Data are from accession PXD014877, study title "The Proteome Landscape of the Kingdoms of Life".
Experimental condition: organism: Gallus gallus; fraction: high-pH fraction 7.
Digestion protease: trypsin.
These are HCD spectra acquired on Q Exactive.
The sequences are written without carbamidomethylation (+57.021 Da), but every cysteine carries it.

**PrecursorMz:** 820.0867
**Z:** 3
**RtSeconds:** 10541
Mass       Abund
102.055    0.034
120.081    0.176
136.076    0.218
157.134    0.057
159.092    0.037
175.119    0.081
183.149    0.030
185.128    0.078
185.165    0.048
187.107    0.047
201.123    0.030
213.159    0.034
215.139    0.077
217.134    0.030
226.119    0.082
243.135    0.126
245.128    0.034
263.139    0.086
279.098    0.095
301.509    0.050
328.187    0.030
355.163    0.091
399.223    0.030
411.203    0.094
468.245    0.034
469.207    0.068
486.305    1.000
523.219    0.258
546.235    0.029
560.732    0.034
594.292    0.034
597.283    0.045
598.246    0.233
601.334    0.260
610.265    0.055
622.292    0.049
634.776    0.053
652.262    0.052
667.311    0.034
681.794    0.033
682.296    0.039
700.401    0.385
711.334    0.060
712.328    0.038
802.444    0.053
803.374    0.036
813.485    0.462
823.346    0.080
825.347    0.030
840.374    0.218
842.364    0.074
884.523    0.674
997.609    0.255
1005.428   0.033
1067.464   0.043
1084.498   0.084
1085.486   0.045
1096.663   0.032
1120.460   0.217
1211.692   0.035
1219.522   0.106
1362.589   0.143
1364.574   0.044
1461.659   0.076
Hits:
  IEPQENEPFYDVIAIVDPLTR: secure, 99%
PTMs: none
Molecular formula: C112H172N26O36
Calculated monoisotopic mass: 2457.2428 Da
Mass error: -1.8 ppm
Source protein: UDP-glucose ceramide glucosyltransferase-like 1 (UGGT2, A0A8V0XQS7)
Location: 999-1019
Organism: Gallus gallus
Neutral mass: 2457.238 Da
Fragment ions:
- 102.055: E immonium
- 120.081: F immonium
- 136.076: Y immonium
- 157.134: int IA-CO
- 175.119: y1
- 185.128: int IA
- 185.165: int VI-CO
- 213.159: int VI
- 215.139: a2
- 217.134: int PF-CO
- 226.119: int PQ
- 243.135: b2
- 245.128: int PF
- 279.098: int YD
- 328.187: int DVI
- 355.163: int EPQ
- 399.223: int DVIA
- 468.245: b4
- 469.207: int PQEN
- 486.305: y4
- 523.219: int PFYD
- 597.283: b5
- 598.246: int PQENE
- 601.334: y5
- 622.292: int PFYDV
- 700.401: y6
- 711.334: b6
- 813.485: y7
- 823.346: b7-NH3
- 840.374: b7
- 884.523: y8
- 997.609: y9
- 1067.464: b9-NH3
- 1084.498: b9
- 1211.692: y11
- 1362.589: b11
- 1461.659: b12